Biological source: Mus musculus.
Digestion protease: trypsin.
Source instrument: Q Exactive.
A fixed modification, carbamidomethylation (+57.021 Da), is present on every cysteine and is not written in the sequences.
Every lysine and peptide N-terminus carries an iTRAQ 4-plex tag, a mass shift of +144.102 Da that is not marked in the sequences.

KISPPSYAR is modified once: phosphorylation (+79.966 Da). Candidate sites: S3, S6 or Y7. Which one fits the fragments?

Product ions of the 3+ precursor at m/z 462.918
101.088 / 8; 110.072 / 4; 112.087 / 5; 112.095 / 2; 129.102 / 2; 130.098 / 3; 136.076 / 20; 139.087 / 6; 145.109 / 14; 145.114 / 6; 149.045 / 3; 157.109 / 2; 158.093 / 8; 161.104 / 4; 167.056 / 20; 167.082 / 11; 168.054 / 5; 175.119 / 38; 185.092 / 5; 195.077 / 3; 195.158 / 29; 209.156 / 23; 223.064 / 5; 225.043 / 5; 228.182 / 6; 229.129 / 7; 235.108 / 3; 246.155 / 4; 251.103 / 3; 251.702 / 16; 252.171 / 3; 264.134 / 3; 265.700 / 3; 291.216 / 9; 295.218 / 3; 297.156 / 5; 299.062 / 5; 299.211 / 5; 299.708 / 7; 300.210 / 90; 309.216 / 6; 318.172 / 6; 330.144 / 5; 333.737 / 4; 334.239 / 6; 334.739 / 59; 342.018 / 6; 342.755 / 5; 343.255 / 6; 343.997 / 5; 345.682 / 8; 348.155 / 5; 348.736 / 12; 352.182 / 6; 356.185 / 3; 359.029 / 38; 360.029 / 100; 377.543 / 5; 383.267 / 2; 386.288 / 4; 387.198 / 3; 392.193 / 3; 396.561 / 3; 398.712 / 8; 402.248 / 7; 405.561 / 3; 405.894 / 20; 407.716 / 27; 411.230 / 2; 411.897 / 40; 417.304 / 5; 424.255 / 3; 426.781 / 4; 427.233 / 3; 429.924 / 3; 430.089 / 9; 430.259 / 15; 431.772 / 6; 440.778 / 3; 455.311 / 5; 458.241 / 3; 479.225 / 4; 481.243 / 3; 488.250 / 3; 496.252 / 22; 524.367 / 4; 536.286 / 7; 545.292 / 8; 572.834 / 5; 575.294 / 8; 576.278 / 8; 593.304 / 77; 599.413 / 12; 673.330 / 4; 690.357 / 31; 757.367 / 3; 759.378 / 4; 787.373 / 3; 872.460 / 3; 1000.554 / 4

The site that agrees with y4 at 496.252, y5 at 593.304 and y6 at 690.357 is S3 and not S6. The ions y4 at 496.252, y5 at 593.304 and y6 at 690.357 fit S3 and not Y7. S3 bears the modification, and the peptide is KIS[Phospho]PPSYAR.

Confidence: 99%
Matched peaks: imm R-NH3 at 112.087 | imm Y at 136.076 | cleaved tag at 145.109 | y1-H2O at 157.109 | y1-NH3 at 158.093 | y1 at 175.119 | b1(2+) at 209.156 | y2-NH3 at 229.129 | y2 at 246.155 | b2(2+) at 265.700 | y5(2+) at 297.156 | b3-H3PO4(2+) at 300.210 | internal-PSY-H2O at 330.144 | y6(2+) at 345.682 | internal-PSY at 348.155 | b4-H3PO4(2+) at 348.736 | y3-NH3 at 392.193 | b1 at 417.304 | prec-H3PO4(3+) at 430.259 | b6-H3PO4(2+) at 440.778 | y4-NH3 at 479.225 | y4 at 496.252 | y5-H2O at 575.294 | y5-NH3 at 576.278 | y5 at 593.304 | b3-H3PO4 at 599.413 | y6-NH3 at 673.330 | y6 at 690.357 | y7-H3PO4 at 759.378 | y8-H3PO4 at 872.460